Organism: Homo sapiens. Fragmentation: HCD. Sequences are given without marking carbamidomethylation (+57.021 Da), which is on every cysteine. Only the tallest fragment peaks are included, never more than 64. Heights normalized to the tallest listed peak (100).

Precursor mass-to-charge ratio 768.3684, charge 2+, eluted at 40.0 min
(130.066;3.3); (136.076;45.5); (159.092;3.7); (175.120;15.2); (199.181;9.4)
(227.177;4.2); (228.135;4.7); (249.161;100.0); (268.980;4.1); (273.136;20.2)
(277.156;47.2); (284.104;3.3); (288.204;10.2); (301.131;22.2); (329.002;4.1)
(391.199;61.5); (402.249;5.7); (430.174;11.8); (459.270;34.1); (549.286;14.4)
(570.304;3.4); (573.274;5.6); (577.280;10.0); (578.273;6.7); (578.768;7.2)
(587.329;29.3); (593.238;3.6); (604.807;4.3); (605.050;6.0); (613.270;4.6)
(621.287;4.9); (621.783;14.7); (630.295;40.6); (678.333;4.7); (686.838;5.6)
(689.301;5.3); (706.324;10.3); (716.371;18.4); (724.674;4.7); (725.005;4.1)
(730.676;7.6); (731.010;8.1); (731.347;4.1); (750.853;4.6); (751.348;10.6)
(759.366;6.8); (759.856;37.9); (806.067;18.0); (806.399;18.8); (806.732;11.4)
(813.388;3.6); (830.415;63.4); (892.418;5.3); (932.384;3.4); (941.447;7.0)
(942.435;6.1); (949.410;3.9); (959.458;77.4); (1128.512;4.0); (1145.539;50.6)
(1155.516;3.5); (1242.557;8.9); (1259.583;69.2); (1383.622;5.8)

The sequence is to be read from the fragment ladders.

Precursor at m/z 768.3684 and 2+, hence neutral mass 1534.722 Da.

y ladder as read from the C-terminus, with water plus a proton (19.018) as the base:
y1 175.120: +156.102 = R
y2 288.204: +113.084 = L/I
y3 402.249: +114.045 = N
y4 459.270: +57.021 = G
y5 587.329: +128.059 = Q
y6 716.371: +129.042 = E
y7 830.415: +114.044 = N
y8 959.458: +129.043 = E
y9 1145.539: +186.081 = W
y10 1259.583: +114.044 = N
Subtract the last y ion from the whole peptide (MH+): 276.15 = a gap (could be L/I + Y, in either order)

b ladder, read from the N-terminal end, beginning with a proton (1.007):
b2 277.156: +276.149 = a gap (could be L/I + Y, in either order)
b3 391.199: +114.043 = N
b4 577.280: +186.081 = W
b5 706.324: +129.044 = E
b7 949.410: +243.086 = a gap (could be D + Q, or E + N, or G + W, in either order)

Together the steps give [gap 276.149]NWENEQGNLR, with each open stretch written as its mass. L = Leu or Ile.

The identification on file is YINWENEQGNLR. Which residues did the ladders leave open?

YI accounts for the 276.149 gap (calc. 276.147).
Total: 1534.716 Da calculated, 1534.722 Da from the precursor.

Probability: 99%
Marked peaks: 136.076 (Imm-Y), 159.092 (Imm-W), 175.120 (y(1)), 228.135 (int IN), 249.161 (a(2)), 273.136 (int NW-CO), 277.156 (b(2)), 288.204 (y(2)), 301.131 (int NW), 391.199 (b(3)), 402.249 (y(3)), 430.174 (int NWE), 459.270 (y(4)), 549.286 (a(4)), 570.304 (y(5)-NH3), 573.274 (y(9)(2+)), 577.280 (b(4)), 587.329 (y(5)), 621.287 (y(10)-H2O(2+)), 621.783 (y(10)-NH3(2+)), 630.295 (y(10)(2+)), 686.838 (y(11)(2+)), 689.301 (b(5)-NH3), 706.324 (b(5)), 716.371 (y(6)), 759.366 (prec-H2O(2+)), 759.856 (prec-NH3(2+)), 813.388 (y(7)-NH3), 830.415 (y(7)), 932.384 (b(7)-NH3), 941.447 (y(8)-H2O), 942.435 (y(8)-NH3), 949.410 (b(7)), 959.458 (y(8)), 1128.512 (y(9)-NH3), 1145.539 (y(9)), 1242.557 (y(10)-NH3), 1259.583 (y(10))